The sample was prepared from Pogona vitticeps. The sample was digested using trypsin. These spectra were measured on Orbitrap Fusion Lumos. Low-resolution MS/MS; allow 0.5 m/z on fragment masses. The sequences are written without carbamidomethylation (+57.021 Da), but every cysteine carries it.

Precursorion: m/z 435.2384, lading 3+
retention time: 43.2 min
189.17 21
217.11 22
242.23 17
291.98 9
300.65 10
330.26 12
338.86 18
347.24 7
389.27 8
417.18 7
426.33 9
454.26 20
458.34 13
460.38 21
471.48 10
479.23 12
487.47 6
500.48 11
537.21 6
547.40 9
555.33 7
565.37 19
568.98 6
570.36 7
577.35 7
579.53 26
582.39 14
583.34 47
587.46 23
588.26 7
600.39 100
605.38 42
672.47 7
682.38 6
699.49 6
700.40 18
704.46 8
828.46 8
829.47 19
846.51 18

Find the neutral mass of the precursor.
Applying (m/z − 1.00728) × 3 yields 1302.693 Da.

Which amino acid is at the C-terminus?
It is glutamine (Q).

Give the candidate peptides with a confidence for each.
SELKFVPRAEQ
ID confidence: 99%
Could also be: n/a

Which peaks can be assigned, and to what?
m/z 600.39: y5
m/z 583.34: y5-NH3
m/z 605.38: b5
m/z 579.53: b10++
m/z 217.11: b2
m/z 189.17: a2
m/z 829.47: y7-NH3
m/z 846.51: y7
m/z 582.39: y5-H2O
m/z 458.34: b4
m/z 330.26: b3
m/z 300.65: y5++
m/z 704.46: b6
m/z 828.46: y7-H2O
m/z 570.36: b10-H2O++
m/z 347.24: y3
m/z 699.49: y6
m/z 682.38: y6-NH3